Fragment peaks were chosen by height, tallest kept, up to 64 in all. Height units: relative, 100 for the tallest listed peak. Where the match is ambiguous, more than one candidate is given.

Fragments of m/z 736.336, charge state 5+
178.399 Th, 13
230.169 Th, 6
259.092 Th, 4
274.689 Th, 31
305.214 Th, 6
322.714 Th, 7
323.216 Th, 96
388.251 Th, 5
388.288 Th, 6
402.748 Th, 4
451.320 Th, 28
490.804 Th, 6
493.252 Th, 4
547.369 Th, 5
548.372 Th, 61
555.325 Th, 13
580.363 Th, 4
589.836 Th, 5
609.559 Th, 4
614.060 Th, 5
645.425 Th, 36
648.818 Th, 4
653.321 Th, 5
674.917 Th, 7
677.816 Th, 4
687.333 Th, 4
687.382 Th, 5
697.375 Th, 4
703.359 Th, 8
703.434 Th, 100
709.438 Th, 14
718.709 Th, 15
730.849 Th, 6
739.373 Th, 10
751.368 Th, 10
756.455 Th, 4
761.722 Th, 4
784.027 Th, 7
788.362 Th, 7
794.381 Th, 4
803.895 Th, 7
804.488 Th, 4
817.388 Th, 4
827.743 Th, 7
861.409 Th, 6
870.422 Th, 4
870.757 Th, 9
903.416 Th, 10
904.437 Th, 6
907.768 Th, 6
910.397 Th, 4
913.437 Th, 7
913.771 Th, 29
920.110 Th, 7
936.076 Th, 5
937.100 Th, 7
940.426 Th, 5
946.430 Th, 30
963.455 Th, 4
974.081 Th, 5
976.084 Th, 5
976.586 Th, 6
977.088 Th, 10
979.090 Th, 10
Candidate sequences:
* (+304.21)-NK(+304.21)EES(+79.97)S(+79.97)DDEDK(+304.21)ES(+79.97)EEEPPK(+304.21) (prob. 0.98)
Monoisotopic mass: 3676.6466 Da | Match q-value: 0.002 | Taxon: Homo sapiens | Precursor neutral mass: 3676.644 Da
Explained peaks: y3++ 323.216, y2 548.372, y3 645.425, y2++ 274.689, y1 451.320, b4++ 555.325, b8-H3PO4++ 788.362, b11+++ 784.027, b7-H3PO4++ 730.849, b3++ 490.804, tag ion 305.214, b5-H3PO4++ 589.836, b10-H3PO4++ 910.397, y4-H2O 756.455

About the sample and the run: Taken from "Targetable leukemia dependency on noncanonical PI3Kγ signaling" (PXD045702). The sample comes from Homo sapiens. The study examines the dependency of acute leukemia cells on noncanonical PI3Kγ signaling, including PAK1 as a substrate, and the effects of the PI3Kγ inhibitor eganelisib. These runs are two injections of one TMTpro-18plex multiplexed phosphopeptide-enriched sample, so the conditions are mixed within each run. Sample conditions: extract: phosphopeptide enrichment (Fe-NTA). Proteins were subjected to digestion with trypsin. MS2 spectra: HCD, acquired on Orbitrap Fusion Lumos.